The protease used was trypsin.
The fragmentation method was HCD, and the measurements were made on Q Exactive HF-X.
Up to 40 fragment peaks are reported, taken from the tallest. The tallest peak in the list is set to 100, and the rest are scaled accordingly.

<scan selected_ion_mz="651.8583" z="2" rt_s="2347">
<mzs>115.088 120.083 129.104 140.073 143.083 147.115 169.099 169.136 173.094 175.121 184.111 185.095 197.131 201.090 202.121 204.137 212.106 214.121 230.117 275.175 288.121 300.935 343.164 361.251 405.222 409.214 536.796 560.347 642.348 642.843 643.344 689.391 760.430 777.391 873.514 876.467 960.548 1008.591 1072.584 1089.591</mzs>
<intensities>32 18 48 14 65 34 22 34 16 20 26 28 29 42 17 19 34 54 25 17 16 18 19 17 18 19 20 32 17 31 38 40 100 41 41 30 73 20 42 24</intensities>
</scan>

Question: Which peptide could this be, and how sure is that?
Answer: AAAESLAEAQTLK 99%

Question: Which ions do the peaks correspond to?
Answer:
115.088  a2+
129.104  y1-H2O+
143.083  b2+
147.115  y1+
173.094  int. AE-CO
201.090  int. AE
202.121  int. QT-CO
212.106  int. QT-H2O
214.121  b3+
230.117  int. QT
288.121  int. AES
343.164  b4+
361.251  y3+
560.347  y5+
643.344  p-NH3++
689.391  y6+
760.430  y7+
873.514  y8+
960.548  y9+
1089.591  y10+